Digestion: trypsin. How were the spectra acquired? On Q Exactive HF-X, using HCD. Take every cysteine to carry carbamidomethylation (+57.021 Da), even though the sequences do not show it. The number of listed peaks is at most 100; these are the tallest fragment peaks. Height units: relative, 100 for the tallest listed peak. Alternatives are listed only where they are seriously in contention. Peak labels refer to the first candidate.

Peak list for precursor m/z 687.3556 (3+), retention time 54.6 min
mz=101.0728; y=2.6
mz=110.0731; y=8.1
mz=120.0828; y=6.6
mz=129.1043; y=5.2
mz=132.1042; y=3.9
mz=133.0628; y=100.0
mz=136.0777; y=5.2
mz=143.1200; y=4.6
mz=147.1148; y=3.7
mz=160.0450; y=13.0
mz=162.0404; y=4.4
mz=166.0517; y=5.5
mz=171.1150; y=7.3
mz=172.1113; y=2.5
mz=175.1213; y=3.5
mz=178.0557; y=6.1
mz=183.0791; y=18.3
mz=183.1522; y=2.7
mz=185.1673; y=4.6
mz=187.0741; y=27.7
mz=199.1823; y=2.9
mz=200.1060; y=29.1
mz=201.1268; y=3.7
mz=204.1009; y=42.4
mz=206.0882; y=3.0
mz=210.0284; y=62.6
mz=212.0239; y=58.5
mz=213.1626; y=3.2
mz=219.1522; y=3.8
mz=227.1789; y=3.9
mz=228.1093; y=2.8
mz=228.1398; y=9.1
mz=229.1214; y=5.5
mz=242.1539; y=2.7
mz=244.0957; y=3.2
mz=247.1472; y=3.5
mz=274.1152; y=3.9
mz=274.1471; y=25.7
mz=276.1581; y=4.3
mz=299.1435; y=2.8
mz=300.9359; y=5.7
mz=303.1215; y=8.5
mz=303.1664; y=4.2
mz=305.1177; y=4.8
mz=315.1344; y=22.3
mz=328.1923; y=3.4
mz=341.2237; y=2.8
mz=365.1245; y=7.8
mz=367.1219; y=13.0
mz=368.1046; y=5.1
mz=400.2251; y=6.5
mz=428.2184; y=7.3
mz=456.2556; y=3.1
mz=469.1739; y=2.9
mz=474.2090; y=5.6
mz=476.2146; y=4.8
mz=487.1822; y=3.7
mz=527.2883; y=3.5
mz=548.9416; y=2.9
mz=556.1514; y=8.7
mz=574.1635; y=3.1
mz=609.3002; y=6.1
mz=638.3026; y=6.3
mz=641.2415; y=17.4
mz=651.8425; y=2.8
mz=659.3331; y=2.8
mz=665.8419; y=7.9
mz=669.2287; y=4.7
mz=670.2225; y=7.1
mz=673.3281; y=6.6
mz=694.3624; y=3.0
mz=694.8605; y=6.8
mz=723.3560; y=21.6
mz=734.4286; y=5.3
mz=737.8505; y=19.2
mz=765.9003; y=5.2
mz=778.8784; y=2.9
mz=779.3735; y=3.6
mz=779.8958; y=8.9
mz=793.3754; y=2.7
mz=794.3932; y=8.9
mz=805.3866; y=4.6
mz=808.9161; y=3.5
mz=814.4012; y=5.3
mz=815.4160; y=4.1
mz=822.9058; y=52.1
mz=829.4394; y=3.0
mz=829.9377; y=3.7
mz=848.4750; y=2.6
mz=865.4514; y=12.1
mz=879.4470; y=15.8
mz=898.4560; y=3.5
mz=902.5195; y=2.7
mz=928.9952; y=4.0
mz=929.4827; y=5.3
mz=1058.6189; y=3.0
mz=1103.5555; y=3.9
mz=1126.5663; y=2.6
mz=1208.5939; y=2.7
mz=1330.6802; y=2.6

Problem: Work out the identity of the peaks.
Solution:
Imm-Q: 101.0728
Imm-H: 110.0731
y1: 133.0628
internal-LG-CO: 143.1200
internal-LG: 171.1150
a2: 172.1113
b2-NH3: 183.0791
internal-IV-CO: 185.1673
y2-NH3: 187.0741
b2: 200.1060
internal-DI-CO: 201.1268
y2: 204.1009
internal-IV: 213.1626
internal-DI: 229.1214
internal-QD: 244.0957
y3: 303.1664
b3: 315.1344
internal-DIV: 328.1923
internal-IVQ: 341.2237
a4: 400.2251
b4: 428.2184
y5-NH3: 456.2556
b5: 527.2883
b12 2+: 673.3281
b13 2+: 737.8505
b14 2+: 794.3932
b15 2+: 822.9058
b16 2+: 879.4470
b11: 1208.5939

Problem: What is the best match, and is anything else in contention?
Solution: AQDIVQVHDMAHELGIVAN (prob. 99%)

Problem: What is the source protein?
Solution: Glutamine--fructose-6-phosphate aminotransferase [isomerizing] (glmS, A0A2X0QFP9, Brochothrix thermosphacta), residues 421 to 439.